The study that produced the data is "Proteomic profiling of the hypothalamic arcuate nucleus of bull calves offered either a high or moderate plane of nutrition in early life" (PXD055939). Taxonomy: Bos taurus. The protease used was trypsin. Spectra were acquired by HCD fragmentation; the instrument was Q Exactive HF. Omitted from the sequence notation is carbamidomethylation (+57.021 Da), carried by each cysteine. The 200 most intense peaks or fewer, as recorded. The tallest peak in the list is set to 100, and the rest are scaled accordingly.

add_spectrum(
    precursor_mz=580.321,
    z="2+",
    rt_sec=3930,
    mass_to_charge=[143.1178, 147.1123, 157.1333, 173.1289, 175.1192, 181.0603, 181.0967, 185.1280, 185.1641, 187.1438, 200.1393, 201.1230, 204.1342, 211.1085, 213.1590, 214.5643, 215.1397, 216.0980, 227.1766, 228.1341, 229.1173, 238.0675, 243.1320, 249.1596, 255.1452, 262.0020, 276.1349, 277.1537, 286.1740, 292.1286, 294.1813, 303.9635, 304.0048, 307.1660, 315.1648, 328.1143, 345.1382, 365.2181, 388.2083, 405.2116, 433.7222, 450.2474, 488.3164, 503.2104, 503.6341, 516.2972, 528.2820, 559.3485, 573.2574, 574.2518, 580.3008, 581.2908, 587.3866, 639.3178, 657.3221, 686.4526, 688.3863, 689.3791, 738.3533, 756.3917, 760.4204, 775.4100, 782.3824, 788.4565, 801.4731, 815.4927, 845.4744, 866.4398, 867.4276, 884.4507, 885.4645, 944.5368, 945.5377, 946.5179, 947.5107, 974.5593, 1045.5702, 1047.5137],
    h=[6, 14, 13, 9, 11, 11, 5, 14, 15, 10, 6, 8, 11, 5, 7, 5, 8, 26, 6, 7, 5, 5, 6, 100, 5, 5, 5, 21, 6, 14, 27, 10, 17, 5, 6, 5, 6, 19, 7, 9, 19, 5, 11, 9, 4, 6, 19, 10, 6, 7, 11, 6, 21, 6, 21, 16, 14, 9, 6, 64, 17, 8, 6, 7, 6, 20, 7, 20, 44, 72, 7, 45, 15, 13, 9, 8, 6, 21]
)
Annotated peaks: 944.54 is y(8)+, 216.10 is b(2)+, 587.39 is y(5)+, 815.49 is y(7)+, 528.28 is y(9)-NH3++, 686.45 is y(6)+, 945.54 is y(8)+ 13C, 175.12 is y(1)+, 488.32 is y(4)+, 573.26 is b(5)+, 345.14 is b(3)+, 328.11 is b(3)-NH3+
Leading candidate: SQEEVVSLLR, confident
Modifications: none
Chemical formula: C49H86N14O18
Explained intensity: 19%
Cleavages seen: 6 of 9
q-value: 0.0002
Protein match: Partitioning defective 3 homolog (PARD3, A0A3Q1M590)
Residues: 523-532
Neutral mass: 1158.627 Da
Stretches of unproven order: S1-Q2, S7-L9